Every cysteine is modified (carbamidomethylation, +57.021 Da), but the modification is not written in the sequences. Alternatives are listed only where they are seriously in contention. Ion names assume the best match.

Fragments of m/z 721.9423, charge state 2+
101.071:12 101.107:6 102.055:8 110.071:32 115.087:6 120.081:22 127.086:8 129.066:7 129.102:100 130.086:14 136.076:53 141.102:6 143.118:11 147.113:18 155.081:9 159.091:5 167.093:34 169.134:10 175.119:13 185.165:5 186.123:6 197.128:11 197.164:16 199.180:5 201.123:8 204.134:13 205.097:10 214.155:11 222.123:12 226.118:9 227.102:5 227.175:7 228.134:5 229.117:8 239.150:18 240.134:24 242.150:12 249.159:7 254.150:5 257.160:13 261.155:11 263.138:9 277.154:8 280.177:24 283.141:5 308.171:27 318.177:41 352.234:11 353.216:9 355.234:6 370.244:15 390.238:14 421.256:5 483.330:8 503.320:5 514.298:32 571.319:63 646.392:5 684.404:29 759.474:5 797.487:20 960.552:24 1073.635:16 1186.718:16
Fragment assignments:
- 101.071: Q immonium
- 101.107: a1+
- 127.086: GP-CO internal
- 129.102: y1-H2O+
- 130.086: y1-NH3+
- 136.076: Y immonium
- 147.113: y1+
- 155.081: GP internal
- 169.134: PV-CO internal
- 186.123: y2-H2O+
- 197.128: PV internal
- 199.180: IL-CO internal
- 204.134: y2+
- 214.155: QI-CO internal
- 227.175: IL internal
- 239.150: b2-H2O+
- 240.134: b2-NH3+
- 242.150: QI internal
- 249.159: LY-CO internal
- 254.150: GPV internal
- 257.160: b2+
- 261.155: y3+
- 277.154: LY internal
- 318.177: y4+
- 352.234: b3-H2O+
- 353.216: b3-NH3+
- 355.234: QIL internal
- 370.244: b3+
- 390.238: ILY internal
- 483.330: b4+
- 503.320: ILYL internal
- 514.298: y6+
- 571.319: y7+
- 646.392: b5+
- 684.404: y8+
- 759.474: b6+
- 797.487: y9+
- 960.552: y10+
- 1073.635: y11+
- 1186.718: y12+
Call: KQILYLLGPVGGGK
Reliability: 0.99
Modifications: none
Calculated mass: 1441.8657 Da
Mass error: +3.0 ppm
Intensity explained: 71%
Bond coverage: 11 of 13
Source protein: Serine/threonine kinase YeaG (yeaG, P0ACY5)
Location: 103-116

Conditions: Sample from Escherichia coli. The sample was digested using trypsin. Precursors were fragmented using HCD; instrument: Q Exactive.